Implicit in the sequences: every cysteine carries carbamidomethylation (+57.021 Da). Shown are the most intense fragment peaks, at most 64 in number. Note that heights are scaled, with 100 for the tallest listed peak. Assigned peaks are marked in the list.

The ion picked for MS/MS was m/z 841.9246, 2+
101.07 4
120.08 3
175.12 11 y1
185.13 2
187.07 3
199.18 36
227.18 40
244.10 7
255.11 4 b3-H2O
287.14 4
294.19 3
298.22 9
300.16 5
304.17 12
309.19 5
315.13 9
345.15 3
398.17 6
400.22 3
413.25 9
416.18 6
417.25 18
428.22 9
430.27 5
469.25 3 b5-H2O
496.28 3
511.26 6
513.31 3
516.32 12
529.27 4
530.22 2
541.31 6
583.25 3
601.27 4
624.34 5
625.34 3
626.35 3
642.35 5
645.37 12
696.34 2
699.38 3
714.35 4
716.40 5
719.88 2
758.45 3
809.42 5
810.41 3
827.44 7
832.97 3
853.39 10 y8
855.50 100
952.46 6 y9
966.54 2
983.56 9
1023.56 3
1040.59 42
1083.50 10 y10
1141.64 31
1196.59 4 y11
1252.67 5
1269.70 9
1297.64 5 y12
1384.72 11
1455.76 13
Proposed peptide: NGTLTIMVGGNESAYR [90%]
Modified residues: none
Formula: C70H115N21O25S
Precursor error: +15.0 ppm
Bonds covered: 6 of 15
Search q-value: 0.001
Source protein: Oxidoreductase (CKN69_08000, A0A7Z8G4S7)
Residues: 130-145
Taxon: Carnobacterium divergens
Neutral mass: 1681.835 Da
Likely interfering peptide: ILADQTGQPIEVIER (2+), giving 227.18 b2, 298.22 b3, 304.17 y2, 413.25 b4, 417.25 y3, 516.32 y4, 541.31 b5, 642.35 b6, 645.37 y5, 699.38 b7, 758.45 y6, 827.44 b8, 855.50 y7, 983.56 y8, 1040.59 y9, 1141.64 y10, 1269.70 y11, 1384.72 y12, 1455.76 y13

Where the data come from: Sample details: material: bacterial cells; medium: meat simulation medium; time: exponential growth phase. Digestion protease: trypsin. These are HCD spectra acquired on Q Exactive HF-X.